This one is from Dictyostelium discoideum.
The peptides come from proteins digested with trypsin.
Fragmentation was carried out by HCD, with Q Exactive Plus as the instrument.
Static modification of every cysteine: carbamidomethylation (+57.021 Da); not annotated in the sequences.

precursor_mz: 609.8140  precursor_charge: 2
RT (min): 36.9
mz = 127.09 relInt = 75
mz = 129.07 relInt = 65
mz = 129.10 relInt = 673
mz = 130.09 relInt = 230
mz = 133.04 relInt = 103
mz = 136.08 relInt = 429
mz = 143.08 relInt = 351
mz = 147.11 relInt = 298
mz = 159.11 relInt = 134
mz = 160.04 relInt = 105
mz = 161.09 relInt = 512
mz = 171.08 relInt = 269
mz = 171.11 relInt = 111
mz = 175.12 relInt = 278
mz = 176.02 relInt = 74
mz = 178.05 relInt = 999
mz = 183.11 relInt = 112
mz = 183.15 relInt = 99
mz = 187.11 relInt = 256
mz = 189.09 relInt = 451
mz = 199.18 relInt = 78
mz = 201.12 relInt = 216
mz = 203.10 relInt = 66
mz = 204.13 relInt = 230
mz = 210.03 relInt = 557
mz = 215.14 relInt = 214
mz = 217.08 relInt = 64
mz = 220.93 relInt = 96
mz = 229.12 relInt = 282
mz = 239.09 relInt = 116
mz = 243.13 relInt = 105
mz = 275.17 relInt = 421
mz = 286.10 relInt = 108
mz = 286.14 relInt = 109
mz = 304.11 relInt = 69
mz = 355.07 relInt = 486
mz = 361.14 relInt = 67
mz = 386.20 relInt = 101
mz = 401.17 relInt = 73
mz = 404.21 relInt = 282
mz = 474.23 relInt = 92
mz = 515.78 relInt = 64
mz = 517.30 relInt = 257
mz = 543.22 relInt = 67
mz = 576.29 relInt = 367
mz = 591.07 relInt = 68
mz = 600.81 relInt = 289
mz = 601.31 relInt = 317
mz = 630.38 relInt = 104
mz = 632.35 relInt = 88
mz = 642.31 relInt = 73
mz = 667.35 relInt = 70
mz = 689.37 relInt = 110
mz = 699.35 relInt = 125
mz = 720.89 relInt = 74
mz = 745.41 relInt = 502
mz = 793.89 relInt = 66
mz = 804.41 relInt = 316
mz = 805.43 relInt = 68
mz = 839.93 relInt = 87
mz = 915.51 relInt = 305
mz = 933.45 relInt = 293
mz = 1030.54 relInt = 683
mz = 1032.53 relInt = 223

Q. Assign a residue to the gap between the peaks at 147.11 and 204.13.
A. A difference of 57.02 is observed; it matches glycine (G), residue mass 57.02.

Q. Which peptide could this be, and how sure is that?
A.
1. STDGLDLLEAGK [99%]

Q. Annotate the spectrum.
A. 129.07 internal AG; 129.10 y1-H2O; 130.09 y1-NH3; 147.11 y1; 161.09 a2; 171.08 b2-H2O; 171.11 internal GL; 187.11 y2-NH3; 189.09 b2; 201.12 internal LD-CO; 204.13 y2; 215.14 internal LE-CO; 217.08 internal TD; 229.12 internal LD; 243.13 internal LE; 275.17 y3; 286.10 b3-H2O; 286.14 internal DGL; 304.11 b3; 361.14 b4; 386.20 y4-H2O; 401.17 internal DGLD; 404.21 y4; 474.23 b5; 515.78 y10++; 517.30 y5; 600.81 precursor-H2O++; 601.31 precursor-NH3++; 630.38 y6; 745.41 y7; 915.51 y9; 1030.54 y10

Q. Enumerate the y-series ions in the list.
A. y1, y2, y3, y4, y5, y6, y7, y9 and y10.

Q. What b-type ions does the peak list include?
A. b2, b3, b4 and b5.